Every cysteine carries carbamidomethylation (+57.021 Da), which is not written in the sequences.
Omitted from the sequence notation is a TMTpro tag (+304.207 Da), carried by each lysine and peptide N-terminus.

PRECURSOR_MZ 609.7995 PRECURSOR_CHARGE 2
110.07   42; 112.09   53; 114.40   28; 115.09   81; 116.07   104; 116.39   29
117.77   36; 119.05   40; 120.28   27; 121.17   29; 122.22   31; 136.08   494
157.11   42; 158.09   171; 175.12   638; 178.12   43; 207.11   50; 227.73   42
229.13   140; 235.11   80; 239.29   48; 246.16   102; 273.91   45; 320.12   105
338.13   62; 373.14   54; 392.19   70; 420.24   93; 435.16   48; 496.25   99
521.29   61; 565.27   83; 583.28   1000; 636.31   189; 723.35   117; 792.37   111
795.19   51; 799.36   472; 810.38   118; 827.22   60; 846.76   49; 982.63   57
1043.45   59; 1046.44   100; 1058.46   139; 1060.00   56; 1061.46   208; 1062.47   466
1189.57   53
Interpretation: DTDSSYAR - 99%
Formula: C44[13C]7H80N12[15N]2O20
Calculated monoisotopic mass: 1217.5849 Da
Mass error: -0.4 ppm
Source protein: Ataxin-2 (Atxn2, O70305)
Residues: 312-319
Precursor neutral mass: 1217.584 Da
Stretches of unproven order: none
Ion assignments: 112.09: immonium R-NH3, 136.08: immonium Y, 157.11: y1-H2O, 158.09: y1-NH3, 175.12: y1, 207.11: int YA-CO, 229.13: y2-NH3, 235.11: int YA, 246.16: y2, 320.12: int SSY-H2O, 338.13: int SSY, 392.19: y3-NH3, 420.24: b1, 496.25: y4, 521.29: b2, 565.27: y5-H2O, 583.28: y5, 636.31: b3, 723.35: b4, 792.37: b5-H2O, 799.36: y7, 810.38: b5

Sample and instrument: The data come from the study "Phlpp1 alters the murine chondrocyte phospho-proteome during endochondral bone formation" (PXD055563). Sample organism: Mus musculus. Recorded for this sample: material: chondrocytes; extract: total protein (unenriched); fraction: 09. Protease for the digest: trypsin. These spectra were measured on Orbitrap Fusion Lumos.